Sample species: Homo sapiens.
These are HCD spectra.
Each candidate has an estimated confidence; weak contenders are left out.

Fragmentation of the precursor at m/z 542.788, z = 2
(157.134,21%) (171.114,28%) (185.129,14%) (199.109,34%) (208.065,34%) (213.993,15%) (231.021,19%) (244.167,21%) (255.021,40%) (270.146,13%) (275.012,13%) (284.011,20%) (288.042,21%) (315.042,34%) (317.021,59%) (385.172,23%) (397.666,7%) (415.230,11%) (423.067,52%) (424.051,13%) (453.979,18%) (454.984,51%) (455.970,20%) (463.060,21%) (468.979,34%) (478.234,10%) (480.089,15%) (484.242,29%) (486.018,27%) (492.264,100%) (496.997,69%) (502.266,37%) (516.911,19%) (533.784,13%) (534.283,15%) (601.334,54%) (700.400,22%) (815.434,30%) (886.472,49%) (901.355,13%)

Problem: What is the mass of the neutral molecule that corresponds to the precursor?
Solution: 1083.561 Da. Working: subtract the proton mass 1.00728 from the m/z, then multiply by 2.

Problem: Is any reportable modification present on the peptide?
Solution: None to report.

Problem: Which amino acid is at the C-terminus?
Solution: Lysine (K).

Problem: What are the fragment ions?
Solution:
ion	m/z
y2	244.167
y4	415.230
y5	502.266
y6	601.334
y7	700.400
y8	815.434
y9	886.472
y10^2	492.264
b2	199.109
b3	270.146
b4	385.172
b5	484.242
a2	171.114
prec-H2O^2	533.784
prec-NH3^2	534.283

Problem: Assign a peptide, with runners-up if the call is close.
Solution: {"TPADVVSGNPK": "99%"}

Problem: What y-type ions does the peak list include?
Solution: y2, y4, y5, y6, y7, y8, y9 and y10.

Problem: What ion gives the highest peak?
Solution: m/z 492.264 is identified as y10^2, representing the last 10 residues (PADVVSGNPK), charge 2+.